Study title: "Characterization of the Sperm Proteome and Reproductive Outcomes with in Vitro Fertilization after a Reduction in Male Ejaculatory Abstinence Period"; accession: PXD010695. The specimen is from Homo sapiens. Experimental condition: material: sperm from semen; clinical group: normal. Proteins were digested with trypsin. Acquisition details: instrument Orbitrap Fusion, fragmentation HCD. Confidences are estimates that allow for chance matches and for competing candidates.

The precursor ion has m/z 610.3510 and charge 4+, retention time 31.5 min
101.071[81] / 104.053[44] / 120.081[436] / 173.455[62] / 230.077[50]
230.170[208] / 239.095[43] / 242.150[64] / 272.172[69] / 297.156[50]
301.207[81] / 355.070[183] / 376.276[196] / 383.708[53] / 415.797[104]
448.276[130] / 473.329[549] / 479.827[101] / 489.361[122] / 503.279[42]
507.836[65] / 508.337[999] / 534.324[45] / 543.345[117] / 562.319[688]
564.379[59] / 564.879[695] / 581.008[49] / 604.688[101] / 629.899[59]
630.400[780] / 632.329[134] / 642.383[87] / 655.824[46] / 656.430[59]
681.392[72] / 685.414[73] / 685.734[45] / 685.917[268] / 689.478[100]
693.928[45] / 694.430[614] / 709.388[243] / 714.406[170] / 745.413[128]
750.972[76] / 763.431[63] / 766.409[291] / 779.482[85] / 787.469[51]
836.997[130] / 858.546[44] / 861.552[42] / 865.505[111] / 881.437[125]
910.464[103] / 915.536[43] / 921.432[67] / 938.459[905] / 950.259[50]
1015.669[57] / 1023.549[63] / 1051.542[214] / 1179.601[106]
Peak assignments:
y1 +K(tmt) 376.276
y2 +P 473.329
y3++ +K(tmt) 415.797
y4++ +Q 479.827
y5 +G 1015.669
y5++ 508.337
y6++ +L 564.879
y7++ +M 630.400
y8++ +Q 694.430
y9++ +L 750.972
y10++ +G 779.482
y11++ +N(deam) 836.997
y12++ +G 865.505
b1 +(tmt)-A 301.207
b2 +F 448.276
b3 +N 562.319
b4 +F 709.388
b5 +G 766.409
b6 +N(deam) 881.437
b7 +G 938.459
b8 +L 1051.542
b9 +Q 1179.601
y8-NH3++ 685.917
b7-NH3 921.432
b15-NH3++ 1023.549
a3 534.324
a4 681.392
a7 910.464
int(GN(deam)G) 230.077
int(LQ) 242.150
int(GQK(tmt)) 543.345
int(LGQK(tmt)) 656.430
immonium Q 101.071
immonium M 104.053
immonium F 120.081
whole tag 230.170
Candidates:
- (tmt)-AFNFGN(deam)GLQMLGQK(tmt)PK(tmt) [99%]
Modifications: a TMT 6/10/11-plex tag on the N-terminus, deamidation on N6, a TMT 6/10/11-plex tag on K14 and a TMT 6/10/11-plex tag on K16; Explained intensity: 81%; Cleavages seen: 15 of 15; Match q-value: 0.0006; Protein: Fatty acid CoA ligase Acsl3 (ACSL3, O95573); Location: 144-159; Taxon: Homo sapiens